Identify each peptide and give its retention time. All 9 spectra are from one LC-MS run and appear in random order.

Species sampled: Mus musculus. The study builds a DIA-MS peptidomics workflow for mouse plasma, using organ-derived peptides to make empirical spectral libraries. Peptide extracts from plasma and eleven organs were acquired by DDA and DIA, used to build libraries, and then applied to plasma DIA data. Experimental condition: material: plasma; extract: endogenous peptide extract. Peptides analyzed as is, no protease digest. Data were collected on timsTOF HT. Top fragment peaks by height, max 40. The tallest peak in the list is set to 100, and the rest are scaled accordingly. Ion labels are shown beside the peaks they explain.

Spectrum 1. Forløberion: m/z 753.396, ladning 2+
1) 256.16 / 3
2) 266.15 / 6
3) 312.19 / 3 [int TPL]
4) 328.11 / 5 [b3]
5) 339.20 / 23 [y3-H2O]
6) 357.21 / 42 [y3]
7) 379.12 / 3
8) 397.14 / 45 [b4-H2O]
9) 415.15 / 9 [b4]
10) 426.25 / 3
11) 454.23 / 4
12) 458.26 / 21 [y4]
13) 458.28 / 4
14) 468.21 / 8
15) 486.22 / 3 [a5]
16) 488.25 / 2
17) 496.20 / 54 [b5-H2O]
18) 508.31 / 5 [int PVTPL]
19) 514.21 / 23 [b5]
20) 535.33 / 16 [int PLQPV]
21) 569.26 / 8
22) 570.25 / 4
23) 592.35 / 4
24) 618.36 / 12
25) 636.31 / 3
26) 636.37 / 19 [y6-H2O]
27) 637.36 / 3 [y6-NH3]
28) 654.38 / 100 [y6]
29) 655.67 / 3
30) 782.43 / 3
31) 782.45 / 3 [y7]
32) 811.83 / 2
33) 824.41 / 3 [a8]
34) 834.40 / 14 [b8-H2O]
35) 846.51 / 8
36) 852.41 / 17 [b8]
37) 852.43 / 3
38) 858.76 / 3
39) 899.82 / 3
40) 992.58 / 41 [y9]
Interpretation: DDPSVPLQPVTPLQ (0.99)
RT: 37.1 min

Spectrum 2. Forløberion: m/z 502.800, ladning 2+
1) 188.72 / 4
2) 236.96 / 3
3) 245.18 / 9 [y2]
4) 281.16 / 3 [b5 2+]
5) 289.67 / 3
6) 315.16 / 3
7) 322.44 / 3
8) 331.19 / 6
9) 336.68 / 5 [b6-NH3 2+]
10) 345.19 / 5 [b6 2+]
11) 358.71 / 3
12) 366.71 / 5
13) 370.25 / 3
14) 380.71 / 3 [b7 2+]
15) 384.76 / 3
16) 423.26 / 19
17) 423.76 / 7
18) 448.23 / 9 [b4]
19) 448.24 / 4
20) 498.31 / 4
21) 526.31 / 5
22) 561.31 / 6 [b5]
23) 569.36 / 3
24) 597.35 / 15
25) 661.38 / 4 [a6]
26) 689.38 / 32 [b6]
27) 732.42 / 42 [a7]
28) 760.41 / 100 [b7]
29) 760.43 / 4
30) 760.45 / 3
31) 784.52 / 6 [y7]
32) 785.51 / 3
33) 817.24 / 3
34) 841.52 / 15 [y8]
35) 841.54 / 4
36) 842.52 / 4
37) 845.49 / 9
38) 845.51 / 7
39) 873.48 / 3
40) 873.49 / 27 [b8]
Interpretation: YGARIQALL (0.99)
RT: 30.1 min

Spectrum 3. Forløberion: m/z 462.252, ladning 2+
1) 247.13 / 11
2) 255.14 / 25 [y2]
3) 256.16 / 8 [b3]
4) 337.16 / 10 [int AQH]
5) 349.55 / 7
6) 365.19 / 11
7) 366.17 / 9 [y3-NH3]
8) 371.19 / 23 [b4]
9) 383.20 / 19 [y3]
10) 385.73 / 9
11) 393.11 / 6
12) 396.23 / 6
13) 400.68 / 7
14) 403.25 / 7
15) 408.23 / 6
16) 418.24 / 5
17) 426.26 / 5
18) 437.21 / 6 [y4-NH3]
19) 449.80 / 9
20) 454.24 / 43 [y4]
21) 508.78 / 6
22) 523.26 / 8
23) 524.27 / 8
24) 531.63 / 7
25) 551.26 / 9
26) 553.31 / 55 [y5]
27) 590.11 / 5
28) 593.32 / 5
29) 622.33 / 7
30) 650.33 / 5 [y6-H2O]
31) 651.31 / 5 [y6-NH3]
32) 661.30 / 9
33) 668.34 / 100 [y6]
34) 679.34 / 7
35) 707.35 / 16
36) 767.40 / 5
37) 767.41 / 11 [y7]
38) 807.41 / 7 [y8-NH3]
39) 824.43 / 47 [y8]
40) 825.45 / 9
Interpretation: VGVDVAQHV (0.99)
RT: 17.2 min

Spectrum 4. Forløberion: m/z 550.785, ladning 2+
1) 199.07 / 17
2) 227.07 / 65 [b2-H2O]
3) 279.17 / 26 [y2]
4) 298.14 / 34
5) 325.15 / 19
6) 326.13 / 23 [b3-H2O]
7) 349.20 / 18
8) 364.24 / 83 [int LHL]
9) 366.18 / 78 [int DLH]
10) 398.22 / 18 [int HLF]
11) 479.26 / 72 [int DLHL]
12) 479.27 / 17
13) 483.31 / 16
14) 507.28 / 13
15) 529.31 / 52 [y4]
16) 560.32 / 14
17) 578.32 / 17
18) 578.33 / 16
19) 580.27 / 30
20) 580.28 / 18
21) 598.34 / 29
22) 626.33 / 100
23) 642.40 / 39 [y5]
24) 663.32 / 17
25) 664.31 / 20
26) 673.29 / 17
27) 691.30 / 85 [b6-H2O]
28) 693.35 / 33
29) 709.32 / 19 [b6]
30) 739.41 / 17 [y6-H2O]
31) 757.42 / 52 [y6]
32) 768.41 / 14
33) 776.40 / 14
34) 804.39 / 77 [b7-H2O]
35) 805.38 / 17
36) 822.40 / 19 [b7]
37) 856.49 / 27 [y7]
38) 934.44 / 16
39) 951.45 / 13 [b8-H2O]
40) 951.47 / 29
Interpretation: EDVDLHLFL (0.99)
RT: 44.2 min

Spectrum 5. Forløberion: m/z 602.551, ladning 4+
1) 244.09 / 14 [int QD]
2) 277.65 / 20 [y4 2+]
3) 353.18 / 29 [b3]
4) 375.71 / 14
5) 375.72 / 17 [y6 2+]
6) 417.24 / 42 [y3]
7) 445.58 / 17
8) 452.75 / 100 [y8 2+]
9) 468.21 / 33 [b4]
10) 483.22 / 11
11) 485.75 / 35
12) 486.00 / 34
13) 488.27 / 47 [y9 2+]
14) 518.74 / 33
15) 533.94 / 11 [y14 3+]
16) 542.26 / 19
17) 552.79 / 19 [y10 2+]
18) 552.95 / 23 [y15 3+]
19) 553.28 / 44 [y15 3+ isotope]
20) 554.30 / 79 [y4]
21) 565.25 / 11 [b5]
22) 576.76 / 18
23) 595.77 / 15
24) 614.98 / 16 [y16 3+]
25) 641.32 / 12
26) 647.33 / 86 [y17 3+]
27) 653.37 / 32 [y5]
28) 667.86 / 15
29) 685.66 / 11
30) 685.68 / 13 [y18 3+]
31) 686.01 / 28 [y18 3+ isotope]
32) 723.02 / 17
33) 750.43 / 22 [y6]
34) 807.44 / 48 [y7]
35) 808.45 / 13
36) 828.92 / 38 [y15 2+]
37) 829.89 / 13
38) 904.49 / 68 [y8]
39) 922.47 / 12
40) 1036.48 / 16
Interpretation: (pyro)-QLQDPWGHETKEAPGPVHLRE (0.99)
RT: 26.4 min

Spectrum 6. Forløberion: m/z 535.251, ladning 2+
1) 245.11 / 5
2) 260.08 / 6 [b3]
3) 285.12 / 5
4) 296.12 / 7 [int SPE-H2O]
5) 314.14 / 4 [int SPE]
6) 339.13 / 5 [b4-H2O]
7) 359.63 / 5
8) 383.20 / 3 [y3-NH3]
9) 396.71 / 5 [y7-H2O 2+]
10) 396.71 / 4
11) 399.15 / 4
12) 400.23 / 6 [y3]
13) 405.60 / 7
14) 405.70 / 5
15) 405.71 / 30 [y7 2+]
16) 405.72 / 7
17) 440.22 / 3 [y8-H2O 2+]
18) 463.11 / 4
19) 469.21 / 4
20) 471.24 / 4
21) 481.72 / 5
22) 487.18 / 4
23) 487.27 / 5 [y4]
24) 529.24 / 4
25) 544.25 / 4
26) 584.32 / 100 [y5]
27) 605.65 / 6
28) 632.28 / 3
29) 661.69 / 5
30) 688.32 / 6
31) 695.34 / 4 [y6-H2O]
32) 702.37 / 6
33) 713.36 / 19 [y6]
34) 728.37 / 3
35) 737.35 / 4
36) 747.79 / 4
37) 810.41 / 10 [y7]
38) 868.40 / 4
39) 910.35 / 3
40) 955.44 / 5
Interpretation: DGSPEPSPRE-(amid) (0.99)
RT: 6.2 min

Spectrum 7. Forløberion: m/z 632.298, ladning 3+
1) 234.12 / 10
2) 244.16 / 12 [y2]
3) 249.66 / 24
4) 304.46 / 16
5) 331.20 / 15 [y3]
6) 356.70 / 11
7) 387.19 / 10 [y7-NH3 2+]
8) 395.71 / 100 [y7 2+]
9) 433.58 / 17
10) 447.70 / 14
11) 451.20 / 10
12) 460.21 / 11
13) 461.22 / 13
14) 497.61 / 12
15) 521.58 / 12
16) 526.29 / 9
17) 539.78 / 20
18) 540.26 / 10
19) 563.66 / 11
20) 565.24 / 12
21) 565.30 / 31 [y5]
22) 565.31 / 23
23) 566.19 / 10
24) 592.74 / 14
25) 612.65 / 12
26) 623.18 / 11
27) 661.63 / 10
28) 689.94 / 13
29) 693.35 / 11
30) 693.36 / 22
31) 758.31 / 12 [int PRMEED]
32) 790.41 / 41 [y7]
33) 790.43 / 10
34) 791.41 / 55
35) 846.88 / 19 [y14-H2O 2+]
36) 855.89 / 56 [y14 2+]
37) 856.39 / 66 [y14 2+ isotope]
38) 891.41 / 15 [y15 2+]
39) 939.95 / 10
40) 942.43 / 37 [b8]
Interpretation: LAPRMEEDYPQFSSPK (0.90)
RT: 22.1 min

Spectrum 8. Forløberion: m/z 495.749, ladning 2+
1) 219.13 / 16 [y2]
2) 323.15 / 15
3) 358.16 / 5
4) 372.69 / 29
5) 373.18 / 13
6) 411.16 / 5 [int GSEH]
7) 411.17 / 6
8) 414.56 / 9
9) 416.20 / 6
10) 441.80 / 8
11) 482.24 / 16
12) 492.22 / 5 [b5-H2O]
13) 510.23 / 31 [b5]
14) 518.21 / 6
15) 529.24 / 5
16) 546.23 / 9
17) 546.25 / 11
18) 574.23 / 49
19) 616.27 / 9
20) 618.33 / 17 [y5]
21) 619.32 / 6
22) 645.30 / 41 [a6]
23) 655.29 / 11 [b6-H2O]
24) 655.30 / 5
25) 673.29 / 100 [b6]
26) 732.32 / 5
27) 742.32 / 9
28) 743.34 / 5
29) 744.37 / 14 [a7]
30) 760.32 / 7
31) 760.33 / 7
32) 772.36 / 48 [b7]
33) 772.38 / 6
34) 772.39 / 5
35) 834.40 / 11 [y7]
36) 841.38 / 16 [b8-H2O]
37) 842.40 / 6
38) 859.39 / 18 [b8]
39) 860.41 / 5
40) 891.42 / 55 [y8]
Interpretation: VGSEHYVSI (0.99)
RT: 18.5 min

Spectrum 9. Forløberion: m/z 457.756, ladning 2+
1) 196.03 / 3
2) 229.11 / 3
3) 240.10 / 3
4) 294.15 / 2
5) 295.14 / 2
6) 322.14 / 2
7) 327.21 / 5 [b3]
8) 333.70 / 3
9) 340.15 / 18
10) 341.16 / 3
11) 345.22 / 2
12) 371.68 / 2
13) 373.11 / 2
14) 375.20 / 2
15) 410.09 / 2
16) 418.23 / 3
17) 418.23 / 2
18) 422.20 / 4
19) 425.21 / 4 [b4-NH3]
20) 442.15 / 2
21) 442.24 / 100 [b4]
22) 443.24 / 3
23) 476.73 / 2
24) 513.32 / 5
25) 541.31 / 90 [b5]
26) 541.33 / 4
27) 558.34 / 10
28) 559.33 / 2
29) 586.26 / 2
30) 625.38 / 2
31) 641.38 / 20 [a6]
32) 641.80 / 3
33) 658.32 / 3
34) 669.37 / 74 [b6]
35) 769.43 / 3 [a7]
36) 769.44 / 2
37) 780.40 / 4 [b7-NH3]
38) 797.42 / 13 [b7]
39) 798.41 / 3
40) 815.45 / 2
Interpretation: RGIDVQQV (0.95)
RT: 15.1 min